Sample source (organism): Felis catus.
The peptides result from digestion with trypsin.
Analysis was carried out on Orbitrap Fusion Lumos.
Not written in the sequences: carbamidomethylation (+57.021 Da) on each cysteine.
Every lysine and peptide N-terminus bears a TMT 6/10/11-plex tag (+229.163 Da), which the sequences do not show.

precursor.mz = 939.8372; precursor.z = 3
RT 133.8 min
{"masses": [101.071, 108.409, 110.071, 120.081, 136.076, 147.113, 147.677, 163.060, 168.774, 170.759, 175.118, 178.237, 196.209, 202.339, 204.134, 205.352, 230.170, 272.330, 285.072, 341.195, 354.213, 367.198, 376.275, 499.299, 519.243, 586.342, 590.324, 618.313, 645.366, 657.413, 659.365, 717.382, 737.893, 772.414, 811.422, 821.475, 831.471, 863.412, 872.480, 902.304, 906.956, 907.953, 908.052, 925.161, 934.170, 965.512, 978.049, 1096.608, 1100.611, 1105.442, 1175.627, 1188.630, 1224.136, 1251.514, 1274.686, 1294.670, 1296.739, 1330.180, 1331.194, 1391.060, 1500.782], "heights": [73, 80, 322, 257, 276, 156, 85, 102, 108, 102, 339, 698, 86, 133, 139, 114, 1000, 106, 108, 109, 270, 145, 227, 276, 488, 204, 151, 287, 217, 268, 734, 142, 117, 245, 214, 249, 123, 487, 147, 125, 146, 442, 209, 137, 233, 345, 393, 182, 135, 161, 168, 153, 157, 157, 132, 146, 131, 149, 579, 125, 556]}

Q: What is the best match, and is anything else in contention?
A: CEVSGTPKPEVTWFLEGAPVR
Chance of being right: 0.99

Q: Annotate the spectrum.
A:
175.118  y1
499.299  y5
1175.627  y10
1274.686  y11
1500.782  y13
978.049  y15++
1100.611  y18++
519.243  b2
618.313  b3
863.412  b6
659.365  b8++
772.414  b10++
872.480  b12++
965.512  b13++
1188.630  b17++
1224.136  b18++
354.213  y3-NH3
590.324  a3
934.170  prec-NH3+++
120.081  immonium F
230.170  whole tag

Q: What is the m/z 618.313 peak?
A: m/z 618.313 is due to b3, that is, the first 3 residues (CEV), charge 1+.

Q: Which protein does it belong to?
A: Myosin light chain kinase, smooth muscle (MYLK, A0ABI7XV90), residues 467 to 487.